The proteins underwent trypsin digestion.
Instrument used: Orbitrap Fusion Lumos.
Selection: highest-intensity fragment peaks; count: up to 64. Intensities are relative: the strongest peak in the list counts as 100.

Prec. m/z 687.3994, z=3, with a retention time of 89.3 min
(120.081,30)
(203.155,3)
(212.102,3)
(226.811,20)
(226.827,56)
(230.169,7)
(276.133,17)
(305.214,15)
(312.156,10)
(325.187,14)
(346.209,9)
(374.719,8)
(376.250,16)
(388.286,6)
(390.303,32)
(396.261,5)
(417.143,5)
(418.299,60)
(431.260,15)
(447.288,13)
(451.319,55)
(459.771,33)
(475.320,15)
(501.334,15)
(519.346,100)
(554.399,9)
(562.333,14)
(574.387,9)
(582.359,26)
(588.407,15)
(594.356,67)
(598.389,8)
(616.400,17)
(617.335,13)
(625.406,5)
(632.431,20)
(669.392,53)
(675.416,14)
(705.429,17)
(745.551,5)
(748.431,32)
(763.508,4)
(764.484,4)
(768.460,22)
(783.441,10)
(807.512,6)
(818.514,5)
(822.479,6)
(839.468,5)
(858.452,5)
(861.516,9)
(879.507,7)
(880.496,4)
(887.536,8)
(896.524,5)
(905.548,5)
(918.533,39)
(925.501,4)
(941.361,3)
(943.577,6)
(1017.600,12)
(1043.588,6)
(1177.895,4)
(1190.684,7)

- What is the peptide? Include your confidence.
  #1 [TMTpro]-AAFPGLGVFQVSMK[TMTpro] (99%)

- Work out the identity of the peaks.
  y1	451.319
y2	582.359
y3	669.392
y4	768.460
y5	896.524
y6	1043.588
b1	376.250
b2	447.288
b3	594.356
b5	748.431
b6	861.516
b7	918.533
b8	1017.600
int PGLG	325.187
Imm-F	120.081
intact tag	305.214

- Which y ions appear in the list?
  y1, y2, y3, y4, y5 and y6.

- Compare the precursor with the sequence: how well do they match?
  The mass error is -1.1 ppm, as the calculated m/z is 687.4001.

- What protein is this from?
  Subtilisin like serine protease (Bd2545, Q6MK66), residues 58 to 71.

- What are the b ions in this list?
  b1, b2, b3, b5, b6, b7 and b8.